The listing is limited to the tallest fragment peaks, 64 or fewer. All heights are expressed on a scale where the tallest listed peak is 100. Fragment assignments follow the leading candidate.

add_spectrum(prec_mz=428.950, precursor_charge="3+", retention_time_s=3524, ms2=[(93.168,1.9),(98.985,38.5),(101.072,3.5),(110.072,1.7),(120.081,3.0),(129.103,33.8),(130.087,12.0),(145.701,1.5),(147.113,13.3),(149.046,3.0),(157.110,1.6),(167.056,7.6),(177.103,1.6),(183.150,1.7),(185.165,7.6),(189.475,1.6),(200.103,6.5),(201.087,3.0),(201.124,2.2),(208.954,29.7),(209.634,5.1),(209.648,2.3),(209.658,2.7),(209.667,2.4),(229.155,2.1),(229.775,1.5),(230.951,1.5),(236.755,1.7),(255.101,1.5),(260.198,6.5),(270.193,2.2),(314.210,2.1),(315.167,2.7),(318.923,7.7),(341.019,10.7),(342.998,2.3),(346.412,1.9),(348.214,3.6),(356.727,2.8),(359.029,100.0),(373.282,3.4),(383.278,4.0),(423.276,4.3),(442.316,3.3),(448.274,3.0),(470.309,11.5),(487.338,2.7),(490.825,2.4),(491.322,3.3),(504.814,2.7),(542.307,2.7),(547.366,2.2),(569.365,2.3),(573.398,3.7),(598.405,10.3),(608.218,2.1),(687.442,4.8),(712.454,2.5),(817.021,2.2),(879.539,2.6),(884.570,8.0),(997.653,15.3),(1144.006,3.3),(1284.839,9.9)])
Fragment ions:
y1: 147.113
y2: 260.198
y3: 373.282
y5: 573.398
y6: 687.442
b4: 470.309
b5: 598.405
b6: 712.454
b6++: 356.727
y1-H2O: 129.103
y1-NH3: 130.087
b6-NH3++: 348.214
b8-NH3++: 448.274
b9-NH3++: 504.814
a4: 442.316
parent-NH3+++: 423.276
parent: 1284.839
Proposed sequence: RTVLKNLSLLK (confidence 99%)
PTMs: none | Chemical formula: C58H109N17O15 | Cleavages seen: 6 of 10 | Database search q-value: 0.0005 | Taxon: Homo sapiens | Precursor neutral mass: 1283.828 Da | Residues the ladder does not order: R1-L4, L7-S8

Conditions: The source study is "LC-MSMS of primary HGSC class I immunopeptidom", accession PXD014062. This sample is of Homo sapiens origin. Survey of the MHC class I immunopeptidome of primary high-grade serous ovarian cancer tumors to find tumor-specific antigens, including those from non-exonic and aberrantly expressed sequences. Each tumor was analysed separately, with some tumors injected twice; there are no treatment or control groups. Conditions of this sample: material: ovarian tumor tissue; clinical group: high-grade serous ovarian carcinoma; extract: MHC class I immunoprecipitated peptides (W6/32). A protease was not used on the sample before the peptides were measured. For these measurements the instrument was Q Exactive HF.